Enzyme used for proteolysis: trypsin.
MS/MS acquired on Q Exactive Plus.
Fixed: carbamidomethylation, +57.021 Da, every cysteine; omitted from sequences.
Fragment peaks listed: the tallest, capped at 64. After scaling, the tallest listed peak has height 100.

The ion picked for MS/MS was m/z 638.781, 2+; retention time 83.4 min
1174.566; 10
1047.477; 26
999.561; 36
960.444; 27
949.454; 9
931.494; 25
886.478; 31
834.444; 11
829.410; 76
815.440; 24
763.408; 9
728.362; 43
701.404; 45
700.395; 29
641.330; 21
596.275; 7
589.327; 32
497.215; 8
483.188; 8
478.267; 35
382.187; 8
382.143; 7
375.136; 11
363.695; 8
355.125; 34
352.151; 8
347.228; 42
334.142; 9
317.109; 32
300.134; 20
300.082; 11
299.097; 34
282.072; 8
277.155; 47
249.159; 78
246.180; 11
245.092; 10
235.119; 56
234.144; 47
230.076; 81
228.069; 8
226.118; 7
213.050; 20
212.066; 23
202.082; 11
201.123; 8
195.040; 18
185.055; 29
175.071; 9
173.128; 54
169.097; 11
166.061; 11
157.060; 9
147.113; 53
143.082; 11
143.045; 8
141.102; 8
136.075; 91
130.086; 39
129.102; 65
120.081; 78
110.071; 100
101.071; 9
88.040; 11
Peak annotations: 147.113 -> y1; 234.144 -> y2; 347.228 -> y3; 478.267 -> y4; 641.330 -> y5; 728.362 -> y6; 829.410 -> y7; 960.444 -> y8; 1047.477 -> y9; 230.076 -> b2; 317.109 -> b3; 129.102 -> y1-H2O; 130.086 -> y1-NH3; 212.066 -> b2-H2O; 213.050 -> b2-NH3; 299.097 -> b3-H2O; 300.082 -> b3-NH3; 88.040 -> a1; 202.082 -> a2; 173.128 -> internal-LS-CO; 201.123 -> internal-LS; 352.151 -> internal-TSY; 382.143 -> internal-SYM; 483.188 -> internal-MTSY; 136.075 -> imm(Y)
Candidate: DNSMTSYMLSK
How sure: near certain, 99%
Mods: none; Bond coverage: 9 of 10; Protein match: Heat shock protein 90, putative (PBANKA_0805700, A0A509ANB9); Taxon: Plasmodium berghei; Neutral mass: 1275.547 Da; Stretches of unproven order: D1-N2